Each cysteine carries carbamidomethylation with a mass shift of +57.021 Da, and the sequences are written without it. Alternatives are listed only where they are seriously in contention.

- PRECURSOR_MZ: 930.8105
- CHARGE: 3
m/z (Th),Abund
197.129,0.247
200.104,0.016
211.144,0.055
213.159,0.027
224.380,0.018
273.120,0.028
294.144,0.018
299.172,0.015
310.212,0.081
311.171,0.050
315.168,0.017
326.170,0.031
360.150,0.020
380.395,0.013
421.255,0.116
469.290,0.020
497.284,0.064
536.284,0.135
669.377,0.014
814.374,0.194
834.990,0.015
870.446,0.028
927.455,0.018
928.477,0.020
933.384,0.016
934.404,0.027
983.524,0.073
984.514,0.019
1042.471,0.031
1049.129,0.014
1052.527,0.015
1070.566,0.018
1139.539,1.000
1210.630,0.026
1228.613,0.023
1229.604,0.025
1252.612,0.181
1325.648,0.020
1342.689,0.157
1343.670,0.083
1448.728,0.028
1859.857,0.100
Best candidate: IVFHPEFLSSANPVLPLDYDDFVR
Chance of being right: 99%
Modified residues: none | Molecular formula: C132H192N30O37 | Theoretical neutral mass: 2789.4065 Da | Intensity explained: 85% | Backbone bonds with an ion: 13 of 23 | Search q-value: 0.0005 | Protein match: Glycogen [starch] synthase (SMACR_06646, A0A8S8ZZL8) | Location: 465-488 | Species: Sordaria macrospora | Measured neutral mass: 2789.410 Da
Peak identities: 197.129 is internal-PV; 211.144 is internal-LP; 213.159 is b2; 273.120 is internal-SAN; 310.212 is internal-PVL; 311.171 is internal-NPV; 326.170 is internal-PLD; 360.150 is internal-SSAN; 421.255 is y3; 469.290 is a4; 497.284 is b4; 536.284 is y4; 814.374 is y6; 870.446 is b7; 983.524 is b8; 1042.471 is y8; 1070.566 is b9; 1139.539 is y9; 1210.630 is b11-H2O; 1228.613 is b11; 1252.612 is y10; 1325.648 is b12-NH3; 1342.689 is b12; 1448.728 is y12

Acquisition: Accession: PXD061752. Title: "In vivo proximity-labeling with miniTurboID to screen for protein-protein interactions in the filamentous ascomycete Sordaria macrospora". The biological source of the sample is Sordaria macrospora. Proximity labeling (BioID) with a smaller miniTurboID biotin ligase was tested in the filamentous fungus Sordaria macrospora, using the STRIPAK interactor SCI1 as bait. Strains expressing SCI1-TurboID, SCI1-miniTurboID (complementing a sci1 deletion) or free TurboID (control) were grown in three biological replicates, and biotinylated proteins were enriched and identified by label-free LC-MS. Conditions of this sample: material: mycelium, biotin affinity-enriched proteins; medium: Biomalt maize medium. Digestion was done with trypsin. Analysis was carried out on Q Exactive HF. These are deconvoluted peaks, so an ion of higher charge, the precursor included, can appear at its 1+ m/z.